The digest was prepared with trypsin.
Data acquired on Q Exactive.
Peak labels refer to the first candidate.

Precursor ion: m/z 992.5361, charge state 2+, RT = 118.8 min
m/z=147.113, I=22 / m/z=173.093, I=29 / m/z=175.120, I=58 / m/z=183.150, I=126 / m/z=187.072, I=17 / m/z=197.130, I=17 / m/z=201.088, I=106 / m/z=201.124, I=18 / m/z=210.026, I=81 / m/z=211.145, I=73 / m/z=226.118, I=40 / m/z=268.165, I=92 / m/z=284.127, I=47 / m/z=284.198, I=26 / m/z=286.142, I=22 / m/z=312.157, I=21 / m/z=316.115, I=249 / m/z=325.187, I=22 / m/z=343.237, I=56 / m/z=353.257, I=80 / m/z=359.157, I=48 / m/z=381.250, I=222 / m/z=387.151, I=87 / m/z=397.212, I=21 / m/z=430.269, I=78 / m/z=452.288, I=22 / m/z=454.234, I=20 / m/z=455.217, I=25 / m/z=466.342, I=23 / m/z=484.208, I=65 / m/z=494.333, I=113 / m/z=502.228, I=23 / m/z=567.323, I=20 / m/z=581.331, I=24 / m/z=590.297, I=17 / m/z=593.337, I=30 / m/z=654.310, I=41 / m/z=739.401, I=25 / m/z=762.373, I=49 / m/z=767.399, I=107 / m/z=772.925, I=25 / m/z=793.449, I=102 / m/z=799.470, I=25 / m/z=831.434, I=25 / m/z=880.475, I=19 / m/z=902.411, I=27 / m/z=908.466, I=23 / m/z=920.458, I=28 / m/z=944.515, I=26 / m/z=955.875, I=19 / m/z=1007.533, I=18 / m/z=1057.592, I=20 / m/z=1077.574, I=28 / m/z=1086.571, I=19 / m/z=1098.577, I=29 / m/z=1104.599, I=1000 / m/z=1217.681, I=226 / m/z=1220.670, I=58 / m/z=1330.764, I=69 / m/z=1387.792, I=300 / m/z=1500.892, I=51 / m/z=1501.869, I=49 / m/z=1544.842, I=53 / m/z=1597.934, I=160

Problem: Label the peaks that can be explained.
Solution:
mz,ion
147.113,y1
173.093,a2
183.150,int(PI-CO)
187.072,int(DA)
197.130,int(PV)
201.088,b2
201.124,int(SL)
211.145,int(PI)
268.165,int(PIG)
284.127,int(DAP)
284.198,int(IGL)
312.157,int(PVD)
316.115,b3
343.237,y3
359.157,a4
381.250,int(PIGL)
387.151,b4
397.212,int(DAPI)
430.269,y4
484.208,b5
494.333,int(PIGLI)
593.337,y5
654.310,b7
739.401,a8
767.399,b8
793.449,y7
799.470,y15 2+
880.475,b9
908.466,y8
1007.533,y9
1086.571,y10-H2O
1104.599,y10
1217.681,y11
1330.764,y12
1387.792,y13
1500.892,y14
1597.934,y15

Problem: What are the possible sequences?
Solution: {"AEDAPIGLIPVDSLYSPVK": 0.99}

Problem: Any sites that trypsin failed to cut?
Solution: No missed sites.

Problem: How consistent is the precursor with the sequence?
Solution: The calculated m/z comes out at 992.5355, for an error of +0.6 ppm.